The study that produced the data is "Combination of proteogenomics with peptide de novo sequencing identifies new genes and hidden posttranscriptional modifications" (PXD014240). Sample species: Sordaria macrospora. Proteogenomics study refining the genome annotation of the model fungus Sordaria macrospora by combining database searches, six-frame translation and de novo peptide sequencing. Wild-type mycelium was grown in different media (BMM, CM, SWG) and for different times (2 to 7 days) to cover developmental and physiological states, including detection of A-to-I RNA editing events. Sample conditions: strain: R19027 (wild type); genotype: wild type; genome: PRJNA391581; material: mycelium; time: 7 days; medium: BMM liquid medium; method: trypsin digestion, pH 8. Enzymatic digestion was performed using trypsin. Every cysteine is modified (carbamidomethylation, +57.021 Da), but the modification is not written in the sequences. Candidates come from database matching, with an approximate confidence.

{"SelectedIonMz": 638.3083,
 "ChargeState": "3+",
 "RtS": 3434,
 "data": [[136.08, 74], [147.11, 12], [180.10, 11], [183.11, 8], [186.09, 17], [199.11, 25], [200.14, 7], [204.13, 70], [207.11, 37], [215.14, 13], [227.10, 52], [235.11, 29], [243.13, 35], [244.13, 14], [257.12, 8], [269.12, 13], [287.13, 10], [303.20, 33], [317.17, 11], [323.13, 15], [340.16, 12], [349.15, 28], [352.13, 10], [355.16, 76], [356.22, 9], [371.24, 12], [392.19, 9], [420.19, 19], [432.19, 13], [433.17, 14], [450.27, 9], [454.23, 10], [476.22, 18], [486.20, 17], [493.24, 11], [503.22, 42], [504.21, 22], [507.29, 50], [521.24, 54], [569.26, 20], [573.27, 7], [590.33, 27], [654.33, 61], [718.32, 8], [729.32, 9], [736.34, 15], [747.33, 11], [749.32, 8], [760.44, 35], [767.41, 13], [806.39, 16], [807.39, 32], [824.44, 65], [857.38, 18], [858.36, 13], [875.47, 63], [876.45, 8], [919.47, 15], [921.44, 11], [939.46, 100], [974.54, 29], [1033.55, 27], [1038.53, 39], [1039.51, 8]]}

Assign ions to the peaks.
136.08 [imm(Y)], 147.11 [y1], 186.09 [int AN], 199.11 [int TP], 204.13 [y2], 207.11 [a2], 227.10 [int PE], 235.11 [b2], 257.12 [int ANA], 269.12 [int NAT-H2O], 287.13 [int NAT], 303.20 [y3], 349.15 [b3], 355.16 [int PEQ], 392.19 [a4], 420.19 [b4], 450.27 [y4], 454.23 [int PEQV], 493.24 [a5], 503.22 [b5-H2O], 504.21 [b5-NH3], 507.29 [y5], 521.24 [b5], 569.26 [int PEQVN(deam)], 590.33 [y6-CH4SO], 654.33 [y6], 729.32 [b7-H2O], 747.33 [b7], 760.44 [y8-CH4SO], 767.41 [y7], 824.44 [y8], 857.38 [b8-H2O], 858.36 [b8-NH3], 875.47 [y9-CH4SO], 939.46 [y9], 974.54 [y10-CH4SO], 1038.53 [y10]

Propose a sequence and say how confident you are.
YANATPEQVN(deam)GLM(ox)GFVGK (0.99)

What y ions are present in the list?
y1, y2, y3, y4, y5, y6, y7, y8, y9 and y10.

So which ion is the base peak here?
It is y9 at m/z 939.46: the last 9 residues (NGLMGFVGK), charge 1+.

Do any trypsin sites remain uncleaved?
Missed cleavages: none.